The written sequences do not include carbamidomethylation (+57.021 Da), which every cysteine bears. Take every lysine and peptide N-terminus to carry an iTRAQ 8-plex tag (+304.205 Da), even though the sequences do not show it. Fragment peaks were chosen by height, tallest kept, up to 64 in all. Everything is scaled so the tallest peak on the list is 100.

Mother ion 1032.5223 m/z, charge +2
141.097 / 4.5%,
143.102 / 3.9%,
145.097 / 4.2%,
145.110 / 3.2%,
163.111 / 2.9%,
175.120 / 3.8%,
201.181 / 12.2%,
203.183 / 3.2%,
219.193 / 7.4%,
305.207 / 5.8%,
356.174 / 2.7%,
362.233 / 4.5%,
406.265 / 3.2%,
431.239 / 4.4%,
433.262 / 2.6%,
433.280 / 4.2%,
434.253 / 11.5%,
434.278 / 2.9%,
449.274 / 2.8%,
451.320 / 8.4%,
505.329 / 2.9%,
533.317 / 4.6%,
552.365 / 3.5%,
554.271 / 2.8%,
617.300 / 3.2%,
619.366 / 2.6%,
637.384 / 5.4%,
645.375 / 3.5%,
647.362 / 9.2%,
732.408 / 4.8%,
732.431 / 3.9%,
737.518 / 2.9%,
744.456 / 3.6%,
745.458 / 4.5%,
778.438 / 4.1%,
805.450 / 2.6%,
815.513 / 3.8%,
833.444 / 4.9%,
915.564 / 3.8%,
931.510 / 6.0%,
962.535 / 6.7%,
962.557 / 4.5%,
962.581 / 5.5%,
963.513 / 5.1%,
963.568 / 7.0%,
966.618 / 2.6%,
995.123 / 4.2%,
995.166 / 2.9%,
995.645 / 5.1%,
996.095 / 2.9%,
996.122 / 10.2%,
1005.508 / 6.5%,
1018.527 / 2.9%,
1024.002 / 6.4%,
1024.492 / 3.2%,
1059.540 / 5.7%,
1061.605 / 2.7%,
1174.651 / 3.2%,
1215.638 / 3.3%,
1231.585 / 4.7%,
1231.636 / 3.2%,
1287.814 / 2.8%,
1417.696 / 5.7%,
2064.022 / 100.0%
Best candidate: EVNWGDELSLGEQQR (almost certain, 99%)
PTMs: only the fixed ones
Calculated mass: 2063.0227 Da
Precursor error: +3.6 ppm
Bonds covered: 8 of 14
Peaks accounted for: p (2064.02), b1 (434.25), b3 (647.36), b6 (1005.51), p-NH3^2 (1024.00), y9 (1059.54), y12 (1417.70), b4 (833.44), y11 (1231.59), b2 (533.32), y3 (431.24), y1 (175.12), a1 (406.27), y5 (617.30), a2 (505.33), a3 (619.37), a4 (805.45)

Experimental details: The sample was taken from Arachis hypogaea. The proteins were cleaved with trypsin. Instrument used: TripleTOF 5600.